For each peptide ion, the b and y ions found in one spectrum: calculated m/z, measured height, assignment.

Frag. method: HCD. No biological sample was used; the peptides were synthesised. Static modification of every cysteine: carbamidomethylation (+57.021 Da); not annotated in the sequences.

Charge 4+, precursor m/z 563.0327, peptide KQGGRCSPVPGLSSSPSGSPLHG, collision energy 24
m/z 213.098, intensità 4 y2
m/z 376.190, intensità 100 y8^2
m/z 413.221, intensità 10 b12^3
m/z 419.706, intensità 13 y9^2
m/z 423.235, intensità 5 y4
m/z 442.231, intensità 9 b13^3
m/z 485.748, intensità 20 b9^2
m/z 500.253, intensità 2 b15^3
m/z 506.738, intensità 3 y11^2
m/z 510.267, intensità 3 y5
m/z 534.274, intensità 2 b10^2
m/z 561.614, intensità 1 b17^3
m/z 562.785, intensità 97 b11^2
m/z 567.289, intensità 12 y6
m/z 619.327, intensità 37 b12^2
m/z 654.321, intensità 22 y7
m/z 662.843, intensità 25 b13^2
m/z 706.359, intensità 23 b14^2
m/z 725.364, intensità 4 b22^3
m/z 749.875, intensità 62 b15^2
m/z 751.373, intensità 67 y8
m/z 838.405, intensità 5 y9
m/z 925.437, intensità 2 y10
m/z 970.489, intensità 3 b9

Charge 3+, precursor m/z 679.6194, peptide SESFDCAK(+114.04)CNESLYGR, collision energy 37
m/z 175.119, intensità 29 y1
m/z 217.082, intensità 80 b2
m/z 232.140, intensità 47 y2
m/z 304.114, intensità 22 b3
m/z 395.204, intensità 59 y3
m/z 508.288, intensità 29 y4
m/z 595.320, intensità 97 y5
m/z 724.362, intensità 34 y6
m/z 838.405, intensità 51 y7
m/z 998.436, intensità 100 y8
m/z 1240.574, intensità 28 y9
m/z 1311.611, intensità 17 y10
m/z 1471.642, intensità 8 y11

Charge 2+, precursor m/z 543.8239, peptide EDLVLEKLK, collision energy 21
m/z 245.077, intensità 40 b2
m/z 358.161, intensità 40 b3
m/z 421.789, intensità 60 y7^2
m/z 457.229, intensità 20 b4
m/z 517.334, intensità 40 y4
m/z 630.419, intensità 100 y5
m/z 729.487, intensità 60 y6
m/z 842.571, intensità 20 y7

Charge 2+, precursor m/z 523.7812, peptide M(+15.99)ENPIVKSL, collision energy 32
m/z 132.102, intensità 13 y1
m/z 219.134, intensità 42 y2
m/z 277.085, intensità 91 b2
m/z 328.721, intensità 13 y6^2
m/z 347.229, intensità 100 y3
m/z 385.742, intensità 3 y7^2
m/z 391.128, intensità 81 b3
m/z 446.297, intensità 43 y4
m/z 458.234, intensità 4 b8^2
m/z 488.181, intensità 9 b4
m/z 559.381, intensità 8 y5
m/z 601.265, intensità 22 b5
m/z 656.434, intensità 88 y6
m/z 700.333, intensità 20 b6
m/z 770.477, intensità 22 y7
m/z 899.520, intensità 7 y8
m/z 915.460, intensità 3 b8

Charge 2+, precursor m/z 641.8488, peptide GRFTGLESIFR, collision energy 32
m/z 175.119, intensità 84 y1
m/z 214.130, intensità 36 b2
m/z 322.187, intensità 13 y2
m/z 361.198, intensità 4 b3
m/z 381.201, intensità 4 b7^2
m/z 424.717, intensità 7 b8^2
m/z 435.271, intensità 7 y3
m/z 461.753, intensità 3 y8^2
m/z 462.246, intensità 5 b4
m/z 519.267, intensità 3 b5
m/z 522.303, intensità 68 y4
m/z 535.287, intensità 4 y9^2
m/z 613.338, intensità 12 y10^2
m/z 632.352, intensità 15 b6
m/z 651.346, intensità 35 y5
m/z 761.394, intensità 62 b7
m/z 764.430, intensità 19 y6
m/z 821.452, intensità 72 y7
m/z 848.426, intensità 48 b8
m/z 922.499, intensità 69 y8
m/z 961.510, intensità 52 b9
m/z 1069.568, intensità 100 y9
m/z 1108.579, intensità 44 b10

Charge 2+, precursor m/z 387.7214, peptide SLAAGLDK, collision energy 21
m/z 201.123, intensità 37 b2
m/z 262.140, intensità 3 y2
m/z 272.160, intensità 7 b3
m/z 287.663, intensità 1 y6^2
m/z 343.198, intensità 1 b4
m/z 344.205, intensità 4 y7^2
m/z 432.245, intensità 8 y4
m/z 503.282, intensità 16 y5
m/z 574.320, intensità 100 y6
m/z 687.404, intensità 1 y7

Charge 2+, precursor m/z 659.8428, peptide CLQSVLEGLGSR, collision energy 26
m/z 175.119, intensità 2 y1
m/z 262.151, intensità 4 y2
m/z 274.122, intensità 49 b2
m/z 319.172, intensità 21 y3
m/z 402.181, intensità 43 b3
m/z 432.257, intensità 4 y4
m/z 489.213, intensità 9 b4
m/z 489.278, intensità 36 y5
m/z 523.285, intensità 6 y10^2
m/z 579.828, intensità 3 y11^2
m/z 588.281, intensità 7 b5
m/z 618.321, intensità 40 y6
m/z 701.365, intensità 4 b6
m/z 731.405, intensità 100 y7
m/z 830.473, intensità 31 y8
m/z 917.505, intensità 91 y9
m/z 1000.513, intensità 2 b9
m/z 1045.564, intensità 83 y10
m/z 1158.648, intensità 3 y11